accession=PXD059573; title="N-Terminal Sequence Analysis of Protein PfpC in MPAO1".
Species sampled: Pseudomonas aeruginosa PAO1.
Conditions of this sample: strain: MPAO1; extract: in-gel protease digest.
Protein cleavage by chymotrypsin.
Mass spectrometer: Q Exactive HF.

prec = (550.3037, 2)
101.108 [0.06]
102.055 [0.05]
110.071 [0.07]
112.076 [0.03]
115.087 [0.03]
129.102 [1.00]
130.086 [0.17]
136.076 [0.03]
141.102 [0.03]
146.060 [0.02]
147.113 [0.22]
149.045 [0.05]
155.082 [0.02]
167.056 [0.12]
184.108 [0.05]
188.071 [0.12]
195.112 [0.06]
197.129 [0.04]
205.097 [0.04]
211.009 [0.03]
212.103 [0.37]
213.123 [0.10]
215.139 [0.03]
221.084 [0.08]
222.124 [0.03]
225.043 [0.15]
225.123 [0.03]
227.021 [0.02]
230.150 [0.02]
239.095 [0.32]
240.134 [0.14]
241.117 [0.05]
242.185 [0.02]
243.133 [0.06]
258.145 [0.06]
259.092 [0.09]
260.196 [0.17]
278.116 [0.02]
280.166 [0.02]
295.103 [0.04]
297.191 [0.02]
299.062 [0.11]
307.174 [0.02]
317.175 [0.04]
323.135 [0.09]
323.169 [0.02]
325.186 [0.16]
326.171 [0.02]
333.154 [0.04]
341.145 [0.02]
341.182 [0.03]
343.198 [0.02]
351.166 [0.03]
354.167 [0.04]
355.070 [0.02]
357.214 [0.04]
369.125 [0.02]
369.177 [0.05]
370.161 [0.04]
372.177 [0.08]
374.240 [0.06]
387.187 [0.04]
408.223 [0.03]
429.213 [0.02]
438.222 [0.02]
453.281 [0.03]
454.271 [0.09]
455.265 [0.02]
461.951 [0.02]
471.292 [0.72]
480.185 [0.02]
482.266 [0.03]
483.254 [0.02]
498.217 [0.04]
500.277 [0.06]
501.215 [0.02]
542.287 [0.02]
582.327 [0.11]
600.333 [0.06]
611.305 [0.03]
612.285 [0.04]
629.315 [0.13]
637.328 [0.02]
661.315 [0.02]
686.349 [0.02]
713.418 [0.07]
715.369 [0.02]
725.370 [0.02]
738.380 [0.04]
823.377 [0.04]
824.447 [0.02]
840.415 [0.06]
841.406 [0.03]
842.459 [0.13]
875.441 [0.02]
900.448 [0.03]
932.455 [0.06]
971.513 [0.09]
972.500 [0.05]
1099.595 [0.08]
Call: KEEIEPNLK, probability 0.99
Elemental formula: C48H82N12O17
Calculated mass: 1098.5921 Da
Share of listed intensity explained: 59%
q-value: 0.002
Source protein: Ketol-acid reductoisomerase (NADP(+)) (ilvC, Q9HVA2)
Residues: 90-98
Organism: Pseudomonas aeruginosa
Neutral mass: 1098.593 Da
Cleavage: one end was not made by the enzyme
Order not shown by the fragments: none
Assignments: y1 (147.113); y2 (260.196); y3 (374.240); y4 (471.292); y5 (600.333); y6 (713.418); y6^2 (357.214); y7 (842.459); y8 (971.513); b2 (258.145); b3 (387.187); b4 (500.277); b5 (629.315); b7 (840.415); y1-18 (129.102); y1-17 (130.086); y2-18 (242.185); y4-18 (453.281); y4-17 (454.271); y5-18 (582.327); y7-18 (824.447); b2-18 (240.134); b2-17 (241.117); b3-18 (369.177); b3-17 (370.161); b4-18 (482.266); b5-18 (611.305); b5-17 (612.285); b7-17 (823.377); a1 (101.108); a2 (230.150); parent (1099.595); int(EPN-18) (323.135); int(PNL) (325.186); int(EPN) (341.145); int(EEI-18) (354.167); int(EEI) (372.177); imm. E (102.055)